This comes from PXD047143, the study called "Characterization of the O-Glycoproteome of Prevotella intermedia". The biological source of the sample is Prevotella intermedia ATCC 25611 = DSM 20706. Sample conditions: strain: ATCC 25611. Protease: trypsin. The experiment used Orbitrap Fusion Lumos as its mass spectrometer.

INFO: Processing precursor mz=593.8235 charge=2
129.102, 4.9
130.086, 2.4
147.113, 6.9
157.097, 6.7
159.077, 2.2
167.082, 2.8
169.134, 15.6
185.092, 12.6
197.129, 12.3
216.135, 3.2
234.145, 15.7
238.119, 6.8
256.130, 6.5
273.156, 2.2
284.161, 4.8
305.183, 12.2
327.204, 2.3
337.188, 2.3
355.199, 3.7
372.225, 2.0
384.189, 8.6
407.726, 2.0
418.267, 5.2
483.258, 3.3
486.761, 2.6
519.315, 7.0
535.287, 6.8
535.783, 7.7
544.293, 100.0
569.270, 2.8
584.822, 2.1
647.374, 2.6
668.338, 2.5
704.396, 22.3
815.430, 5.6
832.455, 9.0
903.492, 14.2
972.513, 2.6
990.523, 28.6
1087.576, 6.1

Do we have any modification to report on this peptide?
Nope.

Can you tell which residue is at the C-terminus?
Lysine [K].

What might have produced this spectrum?
VPSAQGQTLASK
Reliability: confident
Could also be: none in contention

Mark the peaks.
{"y1": 147.113, "y2": 234.145, "y3": 305.183, "y4": 418.267, "y5": 519.315, "y6": 647.374, "y7": 704.396, "y8": 832.455, "y9": 903.492, "y10": 990.523, "y11": 1087.576, "y11 2+": 544.293, "b2": 197.129, "b3": 284.161, "b4": 355.199, "b5": 483.258, "b7": 668.338, "y1-H2O": 129.102, "y1-NH3": 130.086, "y2-H2O": 216.135, "y8-NH3": 815.430, "y8-H2O 2+": 407.726, "y10-H2O": 972.513, "y10-H2O 2+": 486.761, "y11-H2O 2+": 535.287, "y11-NH3 2+": 535.783, "b4-H2O": 337.188, "a2": 169.134, "a4": 327.204, "precursor-H2O 2+": 584.822, "internal PS-CO": 157.097, "internal SA": 159.077, "internal PS-H2O": 167.082, "internal PS": 185.092, "internal PSA-H2O": 238.119, "internal PSA": 256.130, "internal PSAQ": 384.189, "internal PSAQGQ": 569.270}

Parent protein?
DUF4827 domain-containing protein (PI172_1977, A0AAD1BLT9), residues 207 to 218 (other genes whose proteins hold it: 13).

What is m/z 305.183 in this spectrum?
The peak at m/z 305.183 is y3: the last 3 residues (ASK), charge 1+.